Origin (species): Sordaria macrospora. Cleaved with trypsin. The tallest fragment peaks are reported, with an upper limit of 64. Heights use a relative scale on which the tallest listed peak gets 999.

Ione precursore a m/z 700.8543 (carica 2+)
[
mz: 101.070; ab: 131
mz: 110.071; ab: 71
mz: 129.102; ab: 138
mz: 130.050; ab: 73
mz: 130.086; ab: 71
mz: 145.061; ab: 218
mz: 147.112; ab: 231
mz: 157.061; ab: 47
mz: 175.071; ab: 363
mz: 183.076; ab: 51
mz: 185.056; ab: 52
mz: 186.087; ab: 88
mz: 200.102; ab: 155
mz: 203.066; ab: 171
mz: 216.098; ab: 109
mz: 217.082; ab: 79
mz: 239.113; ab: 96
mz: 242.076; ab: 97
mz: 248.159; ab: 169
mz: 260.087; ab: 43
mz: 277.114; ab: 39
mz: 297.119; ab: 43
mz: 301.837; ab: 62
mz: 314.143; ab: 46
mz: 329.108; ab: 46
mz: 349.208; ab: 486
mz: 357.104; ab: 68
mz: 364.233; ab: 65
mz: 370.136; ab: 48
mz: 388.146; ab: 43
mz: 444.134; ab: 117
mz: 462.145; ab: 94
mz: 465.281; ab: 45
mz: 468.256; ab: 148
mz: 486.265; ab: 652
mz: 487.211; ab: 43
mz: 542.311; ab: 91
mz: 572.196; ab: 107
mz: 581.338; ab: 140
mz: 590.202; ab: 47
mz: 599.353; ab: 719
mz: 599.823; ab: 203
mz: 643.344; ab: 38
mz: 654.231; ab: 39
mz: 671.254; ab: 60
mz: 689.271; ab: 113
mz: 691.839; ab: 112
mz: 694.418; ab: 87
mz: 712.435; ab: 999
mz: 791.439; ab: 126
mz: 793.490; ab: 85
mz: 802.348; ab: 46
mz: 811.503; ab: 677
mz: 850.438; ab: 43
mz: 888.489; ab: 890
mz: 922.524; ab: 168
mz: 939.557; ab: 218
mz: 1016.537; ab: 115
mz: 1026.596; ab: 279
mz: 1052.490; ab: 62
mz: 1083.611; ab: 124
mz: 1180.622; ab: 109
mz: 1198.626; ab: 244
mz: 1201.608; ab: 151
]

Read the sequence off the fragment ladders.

The precursor appears at m/z 700.8543 with charge 2+; its neutral mass is 1399.694 Da.

Start at 19.018 (water plus a proton) and follow the y series from the C-terminus:
y1 147.112: +128.094 = K
y2 248.159: +101.047 = T
y3 349.208: +101.049 = T
y4 486.265: +137.057 = H
y5 599.353: +113.088 = L/I
y6 712.435: +113.082 = L/I
y7 811.503: +99.068 = V
y8 939.557: +128.054 = Q
y9 1026.596: +87.039 = S
y10 1083.611: +57.015 = G
y11 1198.626: +115.015 = tentatively D
Mass difference, last y ion to MH+: 202.08 = perhaps A + M, or D + S (order unknown)

Here is the b series, read from the N-terminus and starting from a proton (1.007):
b2 203.066: +202.059 = perhaps A + M, or D + S (order unknown)
b? 462.145: +259.079 = a gap, left open
b? 590.202: +128.057 = Q
b? 689.271: +99.069 = V
b? 802.348: +113.077 = L/I
b? 1052.490: +250.142 = perhaps H + L/I (order unknown)
The gap from the last b ion to the whole peptide (MH+, less water) is 330.20, which corresponds to a gap, left open

These steps get as far as <gap 202.059><gap 115.015>GSQVLLHTTK, leaving the gaps open. L is written for L/I.

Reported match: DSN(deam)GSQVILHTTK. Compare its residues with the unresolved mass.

DS accounts for the 202.059 gap (calc. 202.059).
N(deam) accounts for the 115.015 gap (calc. 115.027).
Total: 1399.694 Da calculated, 1399.694 Da from the precursor.

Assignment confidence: 99%
Peaks accounted for: 147.11 -> y1+ | 248.16 -> y2+ | 349.21 -> y3+ | 486.27 -> y4+ | 599.35 -> y5+ | 712.44 -> y6+ | 811.50 -> y7+ | 939.56 -> y8+ | 1026.60 -> y9+ | 1083.61 -> y10+ | 542.31 -> y10++ | 1198.63 -> y11+ | 599.82 -> y11++ | 643.34 -> y12++ | 203.07 -> b2+ | 462.15 -> b5+ | 590.20 -> b6+ | 689.27 -> b7+ | 802.35 -> b8+ | 1052.49 -> b10+ | 129.10 -> y1-H2O+ | 130.09 -> y1-NH3+ | 468.26 -> y4-H2O+ | 581.34 -> y5-H2O+ | 694.42 -> y6-H2O+ | 793.49 -> y7-H2O+ | 922.52 -> y8-NH3+ | 1180.62 -> y11-H2O+ | 185.06 -> b2-H2O+ | 357.10 -> b4-H2O+ | 444.13 -> b5-H2O+ | 572.20 -> b6-H2O+ | 671.25 -> b7-H2O+ | 175.07 -> a2+ | 691.84 -> precursor-H2O++ | 145.06 -> int(GS) | 216.10 -> int(SQ) | 239.11 -> int(HT) | 242.08 -> int(SN(deam)G-H2O) | 260.09 -> int(SN(deam)G) | 364.23 -> int(ILH) | 388.15 -> int(N(deam)GSQ) | 465.28 -> int(ILHT) | 101.07 -> immonium Q | 110.07 -> immonium H